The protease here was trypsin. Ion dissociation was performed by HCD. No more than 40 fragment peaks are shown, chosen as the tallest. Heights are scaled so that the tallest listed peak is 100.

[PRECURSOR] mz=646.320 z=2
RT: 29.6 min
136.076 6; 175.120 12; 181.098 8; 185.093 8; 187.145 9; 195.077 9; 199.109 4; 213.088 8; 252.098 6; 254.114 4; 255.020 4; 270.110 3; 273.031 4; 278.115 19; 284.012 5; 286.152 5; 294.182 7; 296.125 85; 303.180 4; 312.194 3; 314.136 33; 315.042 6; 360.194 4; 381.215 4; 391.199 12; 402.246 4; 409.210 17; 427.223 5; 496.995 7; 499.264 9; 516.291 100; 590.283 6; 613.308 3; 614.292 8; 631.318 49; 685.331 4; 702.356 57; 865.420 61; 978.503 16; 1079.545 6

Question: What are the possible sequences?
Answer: {"DPTLYAN[+0.9840]NVQR": 0.98}

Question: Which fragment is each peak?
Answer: [(136.076, "Y immonium"), (175.120, "y1"), (181.098, "int PT-H2O"), (185.093, "a2"), (195.077, "b2-H2O"), (199.109, "int PT"), (213.088, "b2"), (286.152, "y2-NH3"), (294.182, "int PTL-H2O"), (296.125, "b3-H2O"), (303.180, "y2"), (312.194, "int PTL"), (314.136, "b3"), (402.246, "y3"), (409.210, "b4-H2O"), (427.223, "b4"), (499.264, "y4-NH3"), (516.291, "y4"), (590.283, "b5"), (614.292, "y5-NH3"), (631.318, "y5"), (685.331, "y6-NH3"), (702.356, "y6"), (865.420, "y7"), (978.503, "y8"), (1079.545, "y9")]